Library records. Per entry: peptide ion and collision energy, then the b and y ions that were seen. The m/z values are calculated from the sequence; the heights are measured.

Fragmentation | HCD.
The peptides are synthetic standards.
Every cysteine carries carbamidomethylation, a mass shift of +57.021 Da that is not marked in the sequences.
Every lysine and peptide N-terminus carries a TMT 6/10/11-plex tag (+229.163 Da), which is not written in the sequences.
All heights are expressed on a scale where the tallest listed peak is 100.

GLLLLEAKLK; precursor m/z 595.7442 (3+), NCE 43
287.1917 | 61 = b1; 376.2757 | 85 = y1; 400.2757 | 96 = b2; 423.8125 | 13 = y3^2
459.3311 | 58 = y4^2; 489.3598 | 51 = y2; 513.3598 | 100 = b3; 523.8524 | 18 = y5^2
580.3943 | 25 = y6^2; 626.4438 | 77 = b4; 636.9364 | 21 = y7^2; 648.9364 | 25 = b8^2
693.4785 | 17 = y8^2; 705.4785 | 7 = b9^2; 739.5280 | 30 = b5; 750.0204 | 5 = y9^2
846.6177 | 9 = y3; 868.5705 | 26 = b6; 917.6548 | 13 = y4; 939.6076 | 12 = b7
1046.6974 | 14 = y5; 1159.7815 | 11 = y6; 1272.8655 | 6 = y7

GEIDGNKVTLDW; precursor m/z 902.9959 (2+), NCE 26
287.1917 | 1 = b1; 320.1241 | 2 = y2; 416.2343 | 6 = b2; 529.3184 | 5 = b3
586.8374 | 6 = b7^2; 636.3716 | 13 = b8^2; 644.3453 | 31 = b4; 686.8954 | 16 = b9^2
743.4375 | 18 = b10^2; 800.9510 | 100 = b11^2; 815.4097 | 2 = b6; 990.5822 | 2 = y6
1161.6465 | 21 = y8; 1271.7360 | 1 = b8; 1276.6735 | 4 = y9; 1389.7576 | 3 = y10
1518.8002 | 1 = y11

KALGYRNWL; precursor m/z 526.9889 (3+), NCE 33
132.1019 | 35 = y1; 294.2177 | 76 = b1^2; 318.1812 | 22 = y2; 329.7362 | 68 = b2^2
386.2783 | 100 = b3^2; 414.7890 | 43 = b4^2; 432.2242 | 5 = y3; 496.3207 | 46 = b5^2
574.3712 | 24 = b6^2; 588.3253 | 8 = y4; 631.3927 | 16 = b7^2; 724.4324 | 5 = b8^2
808.4100 | 49 = y6; 921.4941 | 27 = y7; 992.5312 | 38 = y8

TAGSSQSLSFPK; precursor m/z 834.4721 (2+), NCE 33
331.2179 | 18 = b1; 376.2757 | 8 = y1; 402.2550 | 14 = b2; 459.2765 | 7 = b3
473.3285 | 100 = y2; 518.3054 | 3 = y7^2; 546.3085 | 9 = b4; 605.3375 | 2 = y9^2
620.3969 | 16 = y3; 633.3405 | 6 = b5; 707.4290 | 18 = y4; 761.3991 | 10 = b6
820.5130 | 6 = y5; 848.4312 | 13 = b7; 907.5450 | 7 = y6; 961.5152 | 11 = b8
1035.6036 | 2 = y7; 1048.5472 | 15 = b9; 1122.6356 | 3 = y8; 1195.6156 | 11 = b10
1209.6677 | 2 = y9; 1266.6891 | 4 = y10; 1337.7262 | 4 = y11

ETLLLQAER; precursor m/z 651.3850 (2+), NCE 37
175.1190 | 48 = y1; 304.1616 | 3 = y2; 359.2128 | 22 = b1; 375.1987 | 6 = y3
460.2605 | 20 = b2; 503.2572 | 6 = y4; 573.3445 | 54 = b3; 616.3413 | 12 = y5
686.4286 | 100 = b4; 729.4254 | 14 = y6; 799.5127 | 46 = b5; 842.5094 | 16 = y7
927.5712 | 24 = b6; 943.5571 | 41 = y8; 998.6083 | 11 = b7; 1127.6510 | 15 = b8

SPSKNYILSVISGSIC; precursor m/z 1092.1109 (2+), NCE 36
179.0485 | 26 = y1; 292.1326 | 13 = y2; 317.2022 | 13 = b1; 636.3021 | 5 = y6
681.4133 | 47 = b8^2; 724.9293 | 100 = b9^2; 774.4635 | 49 = b10^2; 831.0056 | 30 = b11^2
874.5215 | 15 = b12^2; 903.0323 | 10 = b13^2; 946.5483 | 9 = b14^2; 972.5878 | 5 = b5
1135.6511 | 6 = b6; 1248.7352 | 6 = b7; 1361.8193 | 7 = b8; 1448.8513 | 5 = b9

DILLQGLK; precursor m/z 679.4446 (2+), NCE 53
345.1971 | 100 = b1; 376.2757 | 11 = y1; 458.2812 | 36 = b2; 489.3598 | 2 = y2
546.3813 | 6 = y3; 571.3653 | 21 = b3; 674.4398 | 2 = y4; 684.4493 | 4 = b4
812.5079 | 1 = b5

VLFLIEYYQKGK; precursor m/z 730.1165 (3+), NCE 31
329.2386 | 68 = b1; 376.2757 | 11 = y1; 395.7812 | 11 = y3^2; 433.2972 | 35 = y2
442.3227 | 41 = b2; 459.8105 | 19 = y4^2; 541.3422 | 24 = y5^2; 589.3911 | 33 = b3
622.8738 | 62 = y6^2; 687.3951 | 35 = y7^2; 702.4752 | 38 = b4; 743.9371 | 40 = y8^2
790.5551 | 17 = y3; 800.4792 | 39 = y9^2; 815.5592 | 24 = b5; 874.0134 | 62 = y10^2
878.5261 | 25 = b10^2; 918.6136 | 16 = y4; 930.5554 | 100 = y11^2; 944.6018 | 41 = b6
1081.6770 | 13 = y5; 1107.6652 | 17 = b7; 1244.7404 | 8 = y6; 1270.7285 | 7 = b8
1373.7830 | 8 = y7; 1398.7871 | 3 = b9; 1486.8669 | 3 = y8

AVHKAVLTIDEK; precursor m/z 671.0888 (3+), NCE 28
483.3185 | 33 = b5^2; 505.3183 | 33 = y2; 532.8527 | 100 = b6^2; 589.3947 | 67 = b7^2
620.3453 | 33 = y3; 753.9741 | 67 = b10^2

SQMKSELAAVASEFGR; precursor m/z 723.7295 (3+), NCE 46
175.1190 | 66 = y1; 232.1404 | 15 = y2; 317.2022 | 39 = b1; 379.2088 | 58 = y3
383.1981 | 4 = y7^2; 445.2608 | 42 = b2; 454.2352 | 6 = y9^2; 467.2832 | 12 = b4^2
508.2514 | 10 = y4; 510.7993 | 14 = b5^2; 575.3206 | 100 = b6^2; 576.3013 | 30 = b3
595.2834 | 16 = y5; 631.8625 | 59 = b7^2; 666.3206 | 23 = y6; 667.3812 | 80 = b8^2
702.8997 | 50 = b9^2; 752.4339 | 11 = b10^2; 765.3890 | 27 = y7; 787.9525 | 3 = b11^2
831.4684 | 2 = b12^2; 836.4261 | 25 = y8; 907.4632 | 23 = y9; 1020.5472 | 23 = y10
1149.5898 | 11 = y11; 1236.6219 | 15 = y12